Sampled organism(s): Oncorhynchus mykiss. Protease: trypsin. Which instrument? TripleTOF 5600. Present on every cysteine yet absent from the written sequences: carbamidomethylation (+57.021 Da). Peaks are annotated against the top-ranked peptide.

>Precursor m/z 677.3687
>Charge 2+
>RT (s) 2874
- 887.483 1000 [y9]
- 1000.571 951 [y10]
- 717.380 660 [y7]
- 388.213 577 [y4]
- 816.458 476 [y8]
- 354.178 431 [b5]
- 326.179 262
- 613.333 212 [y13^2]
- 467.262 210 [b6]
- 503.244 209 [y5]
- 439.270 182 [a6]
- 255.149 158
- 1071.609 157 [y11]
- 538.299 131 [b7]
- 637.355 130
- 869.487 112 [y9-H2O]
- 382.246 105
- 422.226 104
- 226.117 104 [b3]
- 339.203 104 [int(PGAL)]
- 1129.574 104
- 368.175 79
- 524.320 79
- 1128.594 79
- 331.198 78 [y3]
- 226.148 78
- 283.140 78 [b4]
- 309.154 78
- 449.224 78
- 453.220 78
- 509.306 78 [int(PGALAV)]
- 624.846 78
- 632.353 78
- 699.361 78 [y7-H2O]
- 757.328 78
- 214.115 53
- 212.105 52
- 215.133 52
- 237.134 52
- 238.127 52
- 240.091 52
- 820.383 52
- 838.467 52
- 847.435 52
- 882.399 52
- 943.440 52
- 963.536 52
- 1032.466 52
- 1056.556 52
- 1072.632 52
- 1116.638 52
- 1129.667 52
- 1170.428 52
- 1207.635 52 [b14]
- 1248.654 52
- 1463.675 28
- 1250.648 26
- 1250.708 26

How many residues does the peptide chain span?
Length: 15 residues.

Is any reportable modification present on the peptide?
The answer is no.

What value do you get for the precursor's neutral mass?
Neutral mass = 2 × (m/z − 1.00728) = 1352.723 Da.

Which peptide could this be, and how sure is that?
AGPGALAVTIDGPSK
Estimated probability: 0.99

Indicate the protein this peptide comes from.
Filamin A (flna, A0A8C7P4Z3), residues 2405 to 2419 (other genes whose proteins hold it: 7).

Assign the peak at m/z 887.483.
The peak at m/z 887.483 is assigned to y9, which represents the last 9 residues (AVTIDGPSK), charge 1+.